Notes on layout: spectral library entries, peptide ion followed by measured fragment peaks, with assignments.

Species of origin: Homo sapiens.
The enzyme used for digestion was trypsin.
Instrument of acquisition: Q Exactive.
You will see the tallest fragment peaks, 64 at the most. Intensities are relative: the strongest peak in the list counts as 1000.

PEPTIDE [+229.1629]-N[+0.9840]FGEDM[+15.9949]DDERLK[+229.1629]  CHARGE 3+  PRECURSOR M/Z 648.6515
• (120.080,83) [Imm-F]
• (136.075,122)
• (167.081,65)
• (175.156,57)
• (176.159,104)
• (183.149,244)
• (188.159,118)
• (195.112,54)
• (211.143,54)
• (230.169,824) [whole tag]
• (248.180,264)
• (269.124,68)
• (273.211,316)
• (276.670,245)
• (285.694,61)
• (290.668,70)
• (317.201,157) [a1]
• (323.232,124) [y3^2]
• (345.196,976) [b1]
• (350.238,477)
• (376.274,718) [y1]
• (378.749,63) [y4-H2O^2]
• (386.260,67)
• (387.754,726) [y4^2]
• (389.142,85)
• (407.152,1000)
• (414.759,68)
• (433.296,237)
• (435.147,129)
• (445.267,191) [y5^2]
• (473.327,525)
• (483.275,155)
• (489.358,375) [y2]
• (492.265,128) [b2]
• (502.782,58) [y6^2]
• (544.299,182)
• (545.275,52)
• (549.285,105) [b3]
• (562.339,76)
• (570.379,453)
• (584.360,127)
• (599.345,122)
• (616.378,88)
• (617.376,197)
• (627.318,160) [precursor-CH4SO^3]
• (628.435,79) [y3-NH3]
• (650.333,76) [a4]
• (667.431,381)
• (678.328,119) [b4]
• (694.847,61)
• (709.372,122)
• (763.411,89)
• (764.483,122)
• (768.376,271)
• (774.501,63) [y4]
• (793.352,199) [b5]
• (807.348,155)
• (832.384,121)
• (861.910,82)
• (926.474,54)
• (930.466,64)
• (991.418,65) [b7-CH4SO]
• (1106.444,101) [b8-CH4SO]
• (1378.621,135) [y9-NH3]
Match confidence: 0.99